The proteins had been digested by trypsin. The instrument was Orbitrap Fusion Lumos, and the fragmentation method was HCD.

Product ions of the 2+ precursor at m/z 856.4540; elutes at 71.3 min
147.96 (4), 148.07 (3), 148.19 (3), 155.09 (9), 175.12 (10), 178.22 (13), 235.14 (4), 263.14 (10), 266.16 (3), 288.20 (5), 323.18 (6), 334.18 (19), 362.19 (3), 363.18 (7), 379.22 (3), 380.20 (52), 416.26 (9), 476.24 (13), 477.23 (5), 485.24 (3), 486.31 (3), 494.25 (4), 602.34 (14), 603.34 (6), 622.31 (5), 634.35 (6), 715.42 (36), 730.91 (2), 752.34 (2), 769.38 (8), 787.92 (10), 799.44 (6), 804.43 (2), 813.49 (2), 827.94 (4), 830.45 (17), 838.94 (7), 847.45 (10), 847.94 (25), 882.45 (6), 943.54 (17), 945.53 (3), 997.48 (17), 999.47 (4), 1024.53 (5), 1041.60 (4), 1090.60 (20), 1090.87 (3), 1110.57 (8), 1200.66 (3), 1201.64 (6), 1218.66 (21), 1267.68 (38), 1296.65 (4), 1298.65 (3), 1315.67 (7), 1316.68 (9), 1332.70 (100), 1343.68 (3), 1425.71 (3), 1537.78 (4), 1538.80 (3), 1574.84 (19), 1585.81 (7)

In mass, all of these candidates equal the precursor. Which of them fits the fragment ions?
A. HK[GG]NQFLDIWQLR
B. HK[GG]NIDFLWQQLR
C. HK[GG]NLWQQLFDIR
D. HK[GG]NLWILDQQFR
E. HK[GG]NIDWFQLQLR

HK[GG]NQFLDIWQLR, choice A. Number of matched b and y ions: 21 for A, 11 for B, 9 for C, 8 for D and 11 for E.

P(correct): 99%
Annotated peaks: 175.12 y1, 288.20 y2, 362.19 b2-H2O, 363.18 b2-NH3, 380.20 b2, 416.26 y3, 476.24 b3-H2O, 485.24 internal K[GG]NQ, 494.25 b3, 602.34 y4, 622.31 b4, 715.42 y5, 752.34 b5-NH3, 769.38 b5, 787.92 y11 2+, 830.45 y6, 847.45 parent-H2O 2+, 847.94 parent-NH3 2+, 882.45 b6, 943.54 y7, 997.48 b7, 1090.60 y8, 1110.57 b8, 1200.66 y9-H2O, 1201.64 y9-NH3, 1218.66 y9, 1296.65 b9, 1315.67 y10-NH3, 1316.68 y10-NH3 iso1, 1332.70 y10, 1537.78 b11, 1574.84 y11